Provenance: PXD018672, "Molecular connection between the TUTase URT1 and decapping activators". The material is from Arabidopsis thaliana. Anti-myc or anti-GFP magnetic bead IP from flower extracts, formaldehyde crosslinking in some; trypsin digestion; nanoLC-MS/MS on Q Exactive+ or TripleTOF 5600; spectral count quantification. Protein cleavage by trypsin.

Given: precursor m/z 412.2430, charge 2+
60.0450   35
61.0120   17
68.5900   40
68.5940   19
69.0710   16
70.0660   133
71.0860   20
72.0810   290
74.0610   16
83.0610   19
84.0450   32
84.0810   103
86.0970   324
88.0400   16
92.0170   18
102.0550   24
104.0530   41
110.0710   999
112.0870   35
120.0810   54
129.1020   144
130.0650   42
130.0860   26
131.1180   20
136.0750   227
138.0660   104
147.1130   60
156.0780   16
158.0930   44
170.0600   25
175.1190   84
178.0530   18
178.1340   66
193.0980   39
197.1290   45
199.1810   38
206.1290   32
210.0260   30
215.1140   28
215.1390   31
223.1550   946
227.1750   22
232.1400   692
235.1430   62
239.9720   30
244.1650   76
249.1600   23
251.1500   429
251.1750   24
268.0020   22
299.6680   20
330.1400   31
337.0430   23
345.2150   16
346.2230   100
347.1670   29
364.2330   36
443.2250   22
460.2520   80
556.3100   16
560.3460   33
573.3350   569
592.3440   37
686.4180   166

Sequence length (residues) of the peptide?
It contains 7 residues.

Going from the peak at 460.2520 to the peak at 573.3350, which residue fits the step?
Difference 113.0830, in line with leucine or isoleucine (L/I) (residue mass 113.0841).

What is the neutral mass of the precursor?
822.471 Da, calculated as (m/z − 1.00728) × 2.

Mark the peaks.
175.1190,y1
232.1400,y2
347.1670,y3
460.2520,y4
573.3350,y5
686.4180,y6
251.1500,b2
364.2330,b3
592.3440,b5
158.0930,y1-17
215.1140,y2-17
330.1400,y3-17
443.2250,y4-17
556.3100,y5-17
346.2230,b3-18
223.1550,a2
199.1810,int. IL-28
227.1750,int. IL
86.0970,imm(L/I)
88.0400,imm(D)
110.0710,imm(H)
112.0870,imm(R-17)

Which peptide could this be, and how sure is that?
- HILLDGR	very strong

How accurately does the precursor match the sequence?
Calculation gives m/z 412.2429, hence an error of +0.3 ppm.